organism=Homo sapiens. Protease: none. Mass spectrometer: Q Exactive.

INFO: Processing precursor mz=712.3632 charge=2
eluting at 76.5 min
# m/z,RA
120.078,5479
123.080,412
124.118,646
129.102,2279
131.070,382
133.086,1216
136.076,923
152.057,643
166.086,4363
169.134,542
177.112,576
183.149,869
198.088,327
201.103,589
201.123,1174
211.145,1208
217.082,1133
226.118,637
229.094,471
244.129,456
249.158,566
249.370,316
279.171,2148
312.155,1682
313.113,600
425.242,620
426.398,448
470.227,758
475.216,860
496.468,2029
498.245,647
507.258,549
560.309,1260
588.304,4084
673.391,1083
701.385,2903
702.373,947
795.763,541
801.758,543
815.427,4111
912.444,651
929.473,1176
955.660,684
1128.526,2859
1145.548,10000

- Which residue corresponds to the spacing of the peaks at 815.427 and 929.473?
  Observed difference: 114.046. Matching residue: asparagine (N). Residue mass: 114.043.

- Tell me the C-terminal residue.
  F = phenylalanine.

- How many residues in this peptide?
  Peptide length = 12 residues.

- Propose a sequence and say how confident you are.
  - LPVDYLNNTDLF, 99%

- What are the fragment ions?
  136.076: immonium Y | 166.086: y1 | 183.149: a2 | 211.145: b2 | 217.082: internal TD | 229.094: internal NN | 279.171: y2 | 312.155: internal PVD | 425.242: b4 | 475.216: internal PVDY | 560.309: a5 | 588.304: b5 | 673.391: a6 | 701.385: b6 | 815.427: b7 | 912.444: b8-NH3 | 929.473: b8 | 1128.526: b10-NH3 | 1145.548: b10

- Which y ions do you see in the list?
  y1 and y2.

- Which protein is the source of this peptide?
  GPI ethanolamine phosphate transferase 1 (PIGN, O95427), residues 344 to 355.

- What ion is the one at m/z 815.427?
  The ion b7 gives the peak at m/z 815.427; it corresponds to the first 7 residues (LPVDYLN), charge 1+.

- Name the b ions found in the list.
  b2, b4, b5, b6, b7, b8 and b10.